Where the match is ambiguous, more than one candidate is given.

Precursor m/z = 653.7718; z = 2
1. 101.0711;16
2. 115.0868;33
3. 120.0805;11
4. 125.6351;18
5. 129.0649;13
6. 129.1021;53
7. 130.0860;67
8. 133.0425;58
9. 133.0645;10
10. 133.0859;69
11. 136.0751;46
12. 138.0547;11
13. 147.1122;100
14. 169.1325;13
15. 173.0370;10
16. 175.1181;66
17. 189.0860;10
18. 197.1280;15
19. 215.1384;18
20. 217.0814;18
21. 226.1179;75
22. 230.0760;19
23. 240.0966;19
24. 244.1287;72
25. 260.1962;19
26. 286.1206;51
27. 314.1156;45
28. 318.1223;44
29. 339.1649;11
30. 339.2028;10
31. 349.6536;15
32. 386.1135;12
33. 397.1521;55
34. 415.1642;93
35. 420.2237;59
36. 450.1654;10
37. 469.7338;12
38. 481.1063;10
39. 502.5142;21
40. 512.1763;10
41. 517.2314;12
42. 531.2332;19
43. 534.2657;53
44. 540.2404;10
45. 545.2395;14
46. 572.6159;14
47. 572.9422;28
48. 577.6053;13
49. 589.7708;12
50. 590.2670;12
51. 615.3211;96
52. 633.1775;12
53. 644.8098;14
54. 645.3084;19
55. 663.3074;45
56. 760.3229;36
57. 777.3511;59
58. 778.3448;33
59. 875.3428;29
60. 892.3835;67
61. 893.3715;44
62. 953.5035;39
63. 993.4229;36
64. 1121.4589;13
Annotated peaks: -
Candidate: no peptide assigned

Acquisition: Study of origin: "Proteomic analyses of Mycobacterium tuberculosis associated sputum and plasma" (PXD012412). Species in the dataset: Mycobacterium tuberculosis and Homo sapiens. Experimental condition: extract: FASP tryptic digest. Digestion protease: trypsin. Fragmentation by HCD; spectra measured on Q Exactive.